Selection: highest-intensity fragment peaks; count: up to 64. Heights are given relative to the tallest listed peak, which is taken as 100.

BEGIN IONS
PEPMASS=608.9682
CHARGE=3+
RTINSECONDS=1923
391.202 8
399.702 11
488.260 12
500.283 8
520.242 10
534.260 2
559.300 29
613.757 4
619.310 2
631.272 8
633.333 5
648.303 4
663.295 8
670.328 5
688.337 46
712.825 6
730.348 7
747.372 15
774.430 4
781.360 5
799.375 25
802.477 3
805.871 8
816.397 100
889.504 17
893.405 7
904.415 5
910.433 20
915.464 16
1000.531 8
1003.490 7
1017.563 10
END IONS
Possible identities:
1) VYQELNYVQEAQNAR (prob. 99%)
Chemical formula: C79H121N23O27
Theoretical neutral mass: 1823.8802 Da
Mass error: +1.4 ppm
Backbone bonds with an ion: 9 of 14
Residues the ladder does not order: V1-Q3, Q12-R15
Explained peaks: 488.260 y4; 559.300 y5; 688.337 y6; 816.397 y7; 915.464 y8; 391.202 b3; 520.242 b4; 633.333 b5; 747.372 b6; 910.433 b7; 670.328 y6-H2O; 799.375 y7-NH3; 399.702 y7-H2O^2+; 730.348 b6-NH3; 893.405 b7-NH3; 534.260 int(YQEL)

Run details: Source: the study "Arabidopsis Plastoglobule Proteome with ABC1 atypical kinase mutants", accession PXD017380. This one is from Arabidopsis thaliana. Experimental condition: strain: Col-0; time: 2.5 weeks growth; medium: soil, 16 hour photoperiod. enzyme=trypsin. Instrument | Q Exactive.